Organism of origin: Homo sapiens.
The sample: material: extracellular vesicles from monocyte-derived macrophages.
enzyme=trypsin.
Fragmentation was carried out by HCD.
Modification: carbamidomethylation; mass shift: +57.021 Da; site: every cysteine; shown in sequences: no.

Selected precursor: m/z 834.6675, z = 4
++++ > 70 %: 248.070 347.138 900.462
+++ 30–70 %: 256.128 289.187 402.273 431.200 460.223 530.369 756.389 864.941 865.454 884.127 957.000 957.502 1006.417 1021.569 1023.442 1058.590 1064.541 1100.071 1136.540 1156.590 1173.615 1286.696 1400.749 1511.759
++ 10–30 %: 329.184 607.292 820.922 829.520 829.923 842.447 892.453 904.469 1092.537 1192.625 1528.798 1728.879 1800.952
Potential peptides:
1. SCVLFNCAALASQIAAEQNLDNDEGLKIAAK with an M+1 precursor, 0.90
Measured neutral mass: 3334.641 Da (M+1 peak)
Labelled peaks: b2 (248.070), y3 (289.187), internal-SQI (329.184), b3 (347.138), y4 (402.273), b4 (460.223), y5 (530.369), b5 (607.292), y14-NH3 2+ (756.389), y15-NH3 2+ (820.922), y8 (829.520), precursor-H2O 4+ (829.923), y16 2+ (864.941), y17 2+ (900.462), y18 2+ (957.000), y18 2+ 13C (957.502), b9-NH3 (1006.417), b9 (1023.442), y10 (1058.590), y20 2+ (1064.541), y21 2+ (1100.071), b10 (1136.540), y22 2+ (1156.590), y11 (1173.615), y12 (1286.696), y13 (1400.749), y14-NH3 (1511.759), y14 (1528.798), y16 (1728.879)